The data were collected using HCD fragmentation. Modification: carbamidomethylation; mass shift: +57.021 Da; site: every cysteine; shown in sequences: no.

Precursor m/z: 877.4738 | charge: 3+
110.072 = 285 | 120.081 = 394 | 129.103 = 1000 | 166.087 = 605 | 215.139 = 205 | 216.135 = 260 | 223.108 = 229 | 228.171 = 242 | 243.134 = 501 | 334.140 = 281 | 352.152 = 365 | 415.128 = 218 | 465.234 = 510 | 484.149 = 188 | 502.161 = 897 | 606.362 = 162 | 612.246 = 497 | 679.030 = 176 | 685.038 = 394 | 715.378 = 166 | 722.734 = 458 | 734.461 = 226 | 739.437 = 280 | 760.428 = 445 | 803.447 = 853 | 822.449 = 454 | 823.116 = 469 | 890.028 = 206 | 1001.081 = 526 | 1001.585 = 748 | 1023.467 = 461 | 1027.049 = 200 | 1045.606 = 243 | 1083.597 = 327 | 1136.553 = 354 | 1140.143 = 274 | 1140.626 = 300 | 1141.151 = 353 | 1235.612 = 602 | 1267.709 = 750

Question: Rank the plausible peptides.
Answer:
1) (pyro)-QMGDSKPPQAIVKPQILTHIIEGF	99%

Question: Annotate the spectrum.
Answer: immonium H = 110.072; immonium F = 120.081; y1 = 166.087; internal LT = 215.139; internal SK = 216.135; y2 = 223.108; internal VK = 228.171; internal IE = 243.134; y3-H2O = 334.140; y3 = 352.152; b4 = 415.128; y4 = 465.234; b5-H2O = 484.149; b5 = 502.161; internal PPQAIV = 606.362; b6-H2O = 612.246; y6 = 715.378; y18++ = 1001.081; y18++ isotope = 1001.585; b10 = 1023.467; b19++ = 1027.049; b20++ = 1083.597; b11 = 1136.553; b21++ = 1140.143; b12 = 1235.612; y11 = 1267.709

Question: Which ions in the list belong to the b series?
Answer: b4, b5, b10, b11, b12, b19, b20 and b21.

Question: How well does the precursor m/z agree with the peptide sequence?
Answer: The calculated m/z comes out at 877.4719, for an error of +2.2 ppm.